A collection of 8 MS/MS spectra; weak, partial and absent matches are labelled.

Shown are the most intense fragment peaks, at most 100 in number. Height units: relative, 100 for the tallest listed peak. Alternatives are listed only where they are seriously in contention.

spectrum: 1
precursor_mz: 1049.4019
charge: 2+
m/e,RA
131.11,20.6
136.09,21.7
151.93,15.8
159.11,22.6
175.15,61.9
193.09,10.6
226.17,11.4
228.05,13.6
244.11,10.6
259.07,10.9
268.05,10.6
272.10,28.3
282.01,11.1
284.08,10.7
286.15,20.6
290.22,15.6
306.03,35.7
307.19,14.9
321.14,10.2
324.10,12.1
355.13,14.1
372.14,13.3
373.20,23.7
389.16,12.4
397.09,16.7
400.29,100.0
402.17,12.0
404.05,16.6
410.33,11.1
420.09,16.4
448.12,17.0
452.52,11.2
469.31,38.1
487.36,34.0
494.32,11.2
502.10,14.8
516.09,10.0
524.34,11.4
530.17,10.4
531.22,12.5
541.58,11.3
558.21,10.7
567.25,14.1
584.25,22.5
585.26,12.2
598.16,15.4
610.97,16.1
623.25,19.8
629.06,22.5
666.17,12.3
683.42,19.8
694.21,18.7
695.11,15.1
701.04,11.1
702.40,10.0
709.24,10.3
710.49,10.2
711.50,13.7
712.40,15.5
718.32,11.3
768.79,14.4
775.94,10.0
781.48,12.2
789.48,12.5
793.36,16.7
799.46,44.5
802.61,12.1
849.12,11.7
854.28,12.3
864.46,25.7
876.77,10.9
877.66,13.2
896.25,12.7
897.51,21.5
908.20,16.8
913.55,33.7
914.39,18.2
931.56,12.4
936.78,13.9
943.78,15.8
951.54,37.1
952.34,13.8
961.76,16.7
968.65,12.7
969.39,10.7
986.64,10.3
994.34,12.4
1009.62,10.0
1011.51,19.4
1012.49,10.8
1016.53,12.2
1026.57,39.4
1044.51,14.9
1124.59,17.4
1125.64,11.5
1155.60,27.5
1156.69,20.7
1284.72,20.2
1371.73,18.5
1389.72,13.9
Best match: SASSDT(ph)SEELNSQDS(ph)PKR
Certainty: 75%
Alternatives: SASS(ph)DTSEELNSQDS(ph)PKR 10%; SAS(ph)SDTSEELNSQDS(ph)PKR 10%; SASSDTS(ph)EELNSQDS(ph)PKR 5%
Positional isomers that this scan does not fully resolve.
Organism: Mus musculus
Measured neutral mass: 2096.789 Da
Matched peaks, taking the likeliest candidate: y1 +R at 175.15, y3 +PK at 400.29, y4 +S(ph) at 567.25, y7 +SQD at 897.51, y8 +N at 1011.51, y9 +L at 1124.59, b2 +SA at 159.11, b5 +SSD at 448.12, b6 +T(ph) at 629.06, y4-H3PO4 at 469.31, y5-H3PO4 at 584.25, y6-H3PO4 at 712.40, y6-NH3 at 793.36, y7-H3PO4 at 799.46, y9-H3PO4 at 1026.57, y10-H3PO4 at 1155.60, y11-H3PO4 at 1284.72, y12-H3PO4 at 1371.73, b3-H2O at 228.05, b6-H3PO4 at 531.22, a2 at 131.11, b17-H3PO4^2 or y8-H3PO4 at 913.55, y8 13C at 1012.49, y9 13C at 1125.64, y10-H3PO4 13C at 1156.69

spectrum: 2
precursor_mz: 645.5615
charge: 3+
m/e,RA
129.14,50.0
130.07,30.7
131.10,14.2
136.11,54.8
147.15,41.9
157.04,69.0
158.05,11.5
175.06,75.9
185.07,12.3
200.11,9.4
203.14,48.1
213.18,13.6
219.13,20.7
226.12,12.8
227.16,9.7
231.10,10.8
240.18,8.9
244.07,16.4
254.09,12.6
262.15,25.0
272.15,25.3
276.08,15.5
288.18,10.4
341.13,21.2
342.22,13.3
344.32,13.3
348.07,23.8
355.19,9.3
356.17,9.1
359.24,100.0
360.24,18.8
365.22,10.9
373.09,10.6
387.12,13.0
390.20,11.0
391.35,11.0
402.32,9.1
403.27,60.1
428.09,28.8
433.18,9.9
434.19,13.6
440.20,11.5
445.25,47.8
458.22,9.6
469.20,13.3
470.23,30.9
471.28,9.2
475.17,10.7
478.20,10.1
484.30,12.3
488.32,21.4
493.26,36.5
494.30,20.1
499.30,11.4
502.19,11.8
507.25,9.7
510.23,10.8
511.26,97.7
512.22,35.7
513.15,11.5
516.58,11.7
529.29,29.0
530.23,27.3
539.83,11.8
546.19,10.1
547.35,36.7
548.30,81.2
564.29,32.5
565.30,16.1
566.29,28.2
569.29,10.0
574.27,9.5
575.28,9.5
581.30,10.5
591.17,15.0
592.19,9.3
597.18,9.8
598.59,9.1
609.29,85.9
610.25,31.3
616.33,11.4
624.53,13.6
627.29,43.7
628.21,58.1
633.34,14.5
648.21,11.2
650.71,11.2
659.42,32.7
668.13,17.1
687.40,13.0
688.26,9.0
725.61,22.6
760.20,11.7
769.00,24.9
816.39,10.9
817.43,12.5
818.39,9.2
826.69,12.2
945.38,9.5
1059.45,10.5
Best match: SDS(ph)DSS(ph)HNEEAKEPDK
Certainty: 45%
Alternatives: SDSDS(ph)S(ph)HNEEAKEPDK 40%; SDS(ph)DS(ph)SHNEEAKEPDK 10%
Positional isomers that this scan does not fully resolve.
Organism: Mus musculus
Measured neutral mass: 1933.663 Da
Matched peaks, taking the likeliest candidate: y1 +K at 147.15, y2 +D at 262.15, y3 +P at 359.24, y4 +E at 488.32, y5 +K at 616.33, y6 +A at 687.40, y7 +E at 816.39, y8 +E at 945.38, y9 +N at 1059.45, b2 +SD at 203.14, y1-H2O at 129.14, b2-H2O at 185.07, b3-H3PO4 at 272.15, b4-H3PO4 at 387.12, b9-H3PO4^2 at 511.26, a2 at 175.06, y3 13C at 360.24

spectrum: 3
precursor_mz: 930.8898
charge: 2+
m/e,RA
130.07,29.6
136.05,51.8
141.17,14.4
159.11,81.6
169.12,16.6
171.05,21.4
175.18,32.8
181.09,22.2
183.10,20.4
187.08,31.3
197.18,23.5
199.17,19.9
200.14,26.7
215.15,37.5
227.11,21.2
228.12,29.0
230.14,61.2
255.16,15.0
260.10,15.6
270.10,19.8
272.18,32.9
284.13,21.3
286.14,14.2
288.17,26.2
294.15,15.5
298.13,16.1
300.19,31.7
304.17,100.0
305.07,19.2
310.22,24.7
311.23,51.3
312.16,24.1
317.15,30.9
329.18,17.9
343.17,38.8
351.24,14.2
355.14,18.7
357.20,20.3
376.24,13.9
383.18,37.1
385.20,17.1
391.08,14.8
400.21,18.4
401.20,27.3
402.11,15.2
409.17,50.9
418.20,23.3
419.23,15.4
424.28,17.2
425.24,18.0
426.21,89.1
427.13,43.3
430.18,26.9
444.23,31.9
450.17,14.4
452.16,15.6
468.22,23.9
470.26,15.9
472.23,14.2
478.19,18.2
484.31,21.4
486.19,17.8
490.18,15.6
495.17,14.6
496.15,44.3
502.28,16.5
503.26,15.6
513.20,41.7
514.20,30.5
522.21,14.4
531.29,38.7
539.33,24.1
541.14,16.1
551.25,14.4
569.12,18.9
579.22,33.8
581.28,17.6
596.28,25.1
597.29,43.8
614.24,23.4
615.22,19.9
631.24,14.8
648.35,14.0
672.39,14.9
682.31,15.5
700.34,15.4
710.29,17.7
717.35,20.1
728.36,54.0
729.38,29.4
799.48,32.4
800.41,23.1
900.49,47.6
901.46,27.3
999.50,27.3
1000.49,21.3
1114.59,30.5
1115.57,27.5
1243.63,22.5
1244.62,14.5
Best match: ST(ph)PT(ph)AEDVTAPLVDER
Certainty: 65%
Alternatives: S(ph)TPT(ph)AEDVTAPLVDER 20%; S(ph)T(ph)PTAEDVTAPLVDER 10%
Positional isomers that this scan does not fully resolve.
Organism: Mus musculus
Measured neutral mass: 1859.765 Da
Matched peaks, taking the likeliest candidate: y1 +R at 175.18, y2 +E at 304.17, y3 +D at 419.23, y5 +LV at 631.24, y6 +P at 728.36, y7 +A at 799.48, y8 +T at 900.49, y9 +V at 999.50, y10 +D at 1114.59, y11 +E at 1243.63, y2-H2O at 286.14, y3-H2O at 401.20, b2-H3PO4 at 171.05, y6 13C at 729.38, y8 13C at 901.46, y9 13C at 1000.49, y11 13C at 1244.62

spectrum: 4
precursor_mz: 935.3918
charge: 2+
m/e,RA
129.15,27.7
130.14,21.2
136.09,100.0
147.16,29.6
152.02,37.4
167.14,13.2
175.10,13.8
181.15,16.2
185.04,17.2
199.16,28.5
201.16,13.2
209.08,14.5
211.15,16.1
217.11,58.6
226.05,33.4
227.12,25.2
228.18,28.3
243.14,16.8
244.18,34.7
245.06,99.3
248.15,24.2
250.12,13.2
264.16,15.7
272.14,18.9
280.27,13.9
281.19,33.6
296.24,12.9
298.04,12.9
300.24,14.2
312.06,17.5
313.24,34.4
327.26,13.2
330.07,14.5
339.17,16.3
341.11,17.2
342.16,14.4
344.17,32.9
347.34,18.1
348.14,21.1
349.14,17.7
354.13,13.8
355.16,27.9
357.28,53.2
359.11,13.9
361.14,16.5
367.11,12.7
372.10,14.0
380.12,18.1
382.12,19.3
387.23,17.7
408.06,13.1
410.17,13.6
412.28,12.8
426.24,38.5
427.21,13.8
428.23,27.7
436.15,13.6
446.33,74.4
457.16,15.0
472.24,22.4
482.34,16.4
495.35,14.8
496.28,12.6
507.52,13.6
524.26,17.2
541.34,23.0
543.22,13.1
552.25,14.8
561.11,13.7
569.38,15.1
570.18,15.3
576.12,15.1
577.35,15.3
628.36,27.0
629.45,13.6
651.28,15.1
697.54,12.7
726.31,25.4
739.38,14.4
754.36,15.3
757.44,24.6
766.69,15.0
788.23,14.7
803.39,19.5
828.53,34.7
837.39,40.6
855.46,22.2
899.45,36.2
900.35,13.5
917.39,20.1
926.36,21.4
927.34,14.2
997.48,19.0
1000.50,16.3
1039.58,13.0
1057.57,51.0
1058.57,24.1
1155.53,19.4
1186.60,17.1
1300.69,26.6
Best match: DEVQNEGTAAESDS(ph)PLK
Certainty: 99%
Precursor mass error: +0.7 ppm
Bond coverage: 10 of 16
Organism: Mus musculus
Measured neutral mass: 1868.769 Da
Stretches of unproven order: D1-E2, N5-E6, G7-T8, S12-D13, P15-L16
Matched peaks: y1 +K at 147.16, y3 +PL at 357.28, y4 +S(ph) at 524.26, y6 +SD at 726.31, y7 +E at 855.46, y9 +AA at 997.48, y11 +GT at 1155.53, b2 +DE at 245.06, b3 +V at 344.17, b4 +Q at 472.24, y1-H2O at 129.15, y2-NH3 at 243.14, y4-H3PO4 at 426.24, y5-H3PO4 at 541.34, y6-H3PO4 at 628.36, y7-H3PO4 at 757.44, y7-H2O at 837.39, y8-H3PO4 at 828.53, y9-H3PO4 at 899.45, y10-H3PO4 at 1000.50, y11-H3PO4 at 1057.57, y12-H3PO4 at 1186.60, y13-H3PO4 at 1300.69, b7-H2O at 754.36, a2 at 217.11, y4-H3PO4 13C at 427.21, y6-H3PO4 13C at 629.45, y9-H3PO4 13C at 900.35, y11-H3PO4 13C at 1058.57

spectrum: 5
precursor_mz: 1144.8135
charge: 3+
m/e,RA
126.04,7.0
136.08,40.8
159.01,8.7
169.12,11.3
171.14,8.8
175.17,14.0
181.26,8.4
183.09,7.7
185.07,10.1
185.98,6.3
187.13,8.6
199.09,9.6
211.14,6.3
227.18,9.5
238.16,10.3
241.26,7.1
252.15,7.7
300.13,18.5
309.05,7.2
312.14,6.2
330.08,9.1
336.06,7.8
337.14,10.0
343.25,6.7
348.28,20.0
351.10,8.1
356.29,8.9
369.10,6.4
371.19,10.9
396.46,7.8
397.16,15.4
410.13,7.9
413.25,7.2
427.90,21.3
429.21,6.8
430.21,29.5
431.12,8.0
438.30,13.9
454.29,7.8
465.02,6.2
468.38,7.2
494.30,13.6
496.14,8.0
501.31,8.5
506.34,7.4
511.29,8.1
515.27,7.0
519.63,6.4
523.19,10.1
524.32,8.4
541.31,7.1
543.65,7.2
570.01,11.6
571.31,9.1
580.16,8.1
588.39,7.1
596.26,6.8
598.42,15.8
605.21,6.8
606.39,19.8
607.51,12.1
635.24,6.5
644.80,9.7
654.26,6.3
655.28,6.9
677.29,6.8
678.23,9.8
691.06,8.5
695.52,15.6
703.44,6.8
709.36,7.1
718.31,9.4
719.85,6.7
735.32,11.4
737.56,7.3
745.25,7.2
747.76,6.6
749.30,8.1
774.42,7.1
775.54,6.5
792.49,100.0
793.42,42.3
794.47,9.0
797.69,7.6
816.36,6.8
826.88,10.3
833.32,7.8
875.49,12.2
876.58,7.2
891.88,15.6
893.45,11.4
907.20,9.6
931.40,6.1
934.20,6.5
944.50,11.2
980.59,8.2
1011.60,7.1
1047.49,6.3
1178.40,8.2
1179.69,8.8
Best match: unknown
Measured neutral mass: 3431.419 Da

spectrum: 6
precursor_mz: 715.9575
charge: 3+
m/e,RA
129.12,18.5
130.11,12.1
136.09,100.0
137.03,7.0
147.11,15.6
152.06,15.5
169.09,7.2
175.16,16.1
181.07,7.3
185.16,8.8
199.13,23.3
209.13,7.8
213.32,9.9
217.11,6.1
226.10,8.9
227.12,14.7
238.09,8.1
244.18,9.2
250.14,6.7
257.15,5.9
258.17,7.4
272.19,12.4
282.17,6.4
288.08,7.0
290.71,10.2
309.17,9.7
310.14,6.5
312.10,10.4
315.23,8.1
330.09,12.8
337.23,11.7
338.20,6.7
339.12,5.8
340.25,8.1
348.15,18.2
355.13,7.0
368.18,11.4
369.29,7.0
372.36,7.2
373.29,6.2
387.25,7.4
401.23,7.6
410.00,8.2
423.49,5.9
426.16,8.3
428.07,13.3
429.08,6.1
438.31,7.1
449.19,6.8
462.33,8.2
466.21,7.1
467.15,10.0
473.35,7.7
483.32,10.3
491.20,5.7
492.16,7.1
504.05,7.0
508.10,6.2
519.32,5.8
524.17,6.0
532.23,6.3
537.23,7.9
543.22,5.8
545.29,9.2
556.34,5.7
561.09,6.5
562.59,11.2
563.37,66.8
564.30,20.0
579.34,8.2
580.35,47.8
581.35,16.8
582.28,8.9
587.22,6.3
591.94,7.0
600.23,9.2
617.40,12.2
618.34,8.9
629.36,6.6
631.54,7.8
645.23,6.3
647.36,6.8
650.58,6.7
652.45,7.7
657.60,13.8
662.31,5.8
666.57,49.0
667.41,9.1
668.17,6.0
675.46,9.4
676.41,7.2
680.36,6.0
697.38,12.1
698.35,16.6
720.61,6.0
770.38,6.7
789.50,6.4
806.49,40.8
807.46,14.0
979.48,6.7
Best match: not identified
Measured neutral mass: 2144.851 Da

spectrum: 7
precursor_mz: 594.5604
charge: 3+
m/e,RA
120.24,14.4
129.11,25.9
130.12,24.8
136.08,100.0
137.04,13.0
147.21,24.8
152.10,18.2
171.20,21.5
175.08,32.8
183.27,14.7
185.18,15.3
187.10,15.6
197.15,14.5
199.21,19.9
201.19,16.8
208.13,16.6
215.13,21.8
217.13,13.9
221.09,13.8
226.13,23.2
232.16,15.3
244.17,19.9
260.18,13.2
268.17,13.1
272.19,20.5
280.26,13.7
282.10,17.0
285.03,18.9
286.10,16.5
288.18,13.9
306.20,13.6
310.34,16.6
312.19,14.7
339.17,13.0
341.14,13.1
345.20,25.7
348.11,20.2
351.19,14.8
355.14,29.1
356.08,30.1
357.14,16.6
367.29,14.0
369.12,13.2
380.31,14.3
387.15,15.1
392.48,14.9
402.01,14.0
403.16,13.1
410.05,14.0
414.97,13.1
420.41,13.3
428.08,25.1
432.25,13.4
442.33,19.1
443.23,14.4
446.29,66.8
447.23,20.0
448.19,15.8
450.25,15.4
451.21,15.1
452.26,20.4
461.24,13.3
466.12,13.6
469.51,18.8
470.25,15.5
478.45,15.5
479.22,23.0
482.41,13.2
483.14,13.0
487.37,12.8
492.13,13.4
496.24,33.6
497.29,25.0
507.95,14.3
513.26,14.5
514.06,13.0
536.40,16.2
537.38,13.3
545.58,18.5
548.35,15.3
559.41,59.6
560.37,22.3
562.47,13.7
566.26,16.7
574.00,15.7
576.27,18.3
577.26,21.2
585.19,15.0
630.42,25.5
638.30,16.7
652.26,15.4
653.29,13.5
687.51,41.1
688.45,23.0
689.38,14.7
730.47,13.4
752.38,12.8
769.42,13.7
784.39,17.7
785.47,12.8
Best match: GSHSQS(ph)S(ph)S(ph)PGALTLGR
Certainty: 60%
Alternatives: GSHS(ph)QSS(ph)S(ph)PGALTLGR 20%; GSHS(ph)QS(ph)SS(ph)PGALTLGR 5%
Positional isomers that this scan does not fully resolve.
Organism: Mus musculus
Measured neutral mass: 1780.659 Da
Matched peaks, taking the likeliest candidate: y1 +R at 175.08, y2 +G at 232.16, y3 +L at 345.20, y4 +T at 446.29, y5 +L at 559.41, y6 +A at 630.42, y7 +G at 687.51, y8 +P at 784.39, b3 +GSH at 282.10, b4 +S at 369.12, b9^2 at 548.35, b4-H2O at 351.19, b5-H2O at 479.22, b6-H3PO4 at 566.26, y4 13C at 447.23, y5 13C at 560.37, y7 13C at 688.45

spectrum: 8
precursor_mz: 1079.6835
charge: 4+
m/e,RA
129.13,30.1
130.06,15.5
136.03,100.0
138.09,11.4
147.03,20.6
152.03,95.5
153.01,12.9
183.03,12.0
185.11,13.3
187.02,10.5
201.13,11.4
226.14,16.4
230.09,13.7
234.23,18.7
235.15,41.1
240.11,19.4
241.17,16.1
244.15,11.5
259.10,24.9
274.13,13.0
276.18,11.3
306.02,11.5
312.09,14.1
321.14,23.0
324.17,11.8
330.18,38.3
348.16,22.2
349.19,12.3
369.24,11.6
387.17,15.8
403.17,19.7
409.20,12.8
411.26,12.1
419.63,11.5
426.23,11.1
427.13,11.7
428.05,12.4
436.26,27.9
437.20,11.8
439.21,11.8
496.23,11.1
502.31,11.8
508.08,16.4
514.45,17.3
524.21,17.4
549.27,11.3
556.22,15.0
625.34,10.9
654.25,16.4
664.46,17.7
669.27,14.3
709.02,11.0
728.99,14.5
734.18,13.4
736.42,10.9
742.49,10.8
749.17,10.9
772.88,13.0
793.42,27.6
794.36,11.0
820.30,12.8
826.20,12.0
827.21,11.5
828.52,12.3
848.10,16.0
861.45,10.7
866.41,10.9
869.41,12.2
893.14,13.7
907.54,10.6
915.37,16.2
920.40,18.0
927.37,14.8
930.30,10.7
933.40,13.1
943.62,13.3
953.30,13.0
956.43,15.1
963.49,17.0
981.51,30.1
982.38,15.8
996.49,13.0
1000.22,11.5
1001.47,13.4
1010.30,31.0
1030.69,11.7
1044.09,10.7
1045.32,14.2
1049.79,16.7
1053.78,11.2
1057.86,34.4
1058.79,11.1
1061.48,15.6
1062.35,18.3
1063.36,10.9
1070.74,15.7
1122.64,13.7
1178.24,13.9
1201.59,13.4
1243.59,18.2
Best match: no reliable match
Measured neutral mass: 4314.705 Da

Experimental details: Source species: Mus musculus. Run on Orbitrap Fusion Lumos. Fragment m/z values are accurate only to about 0.5.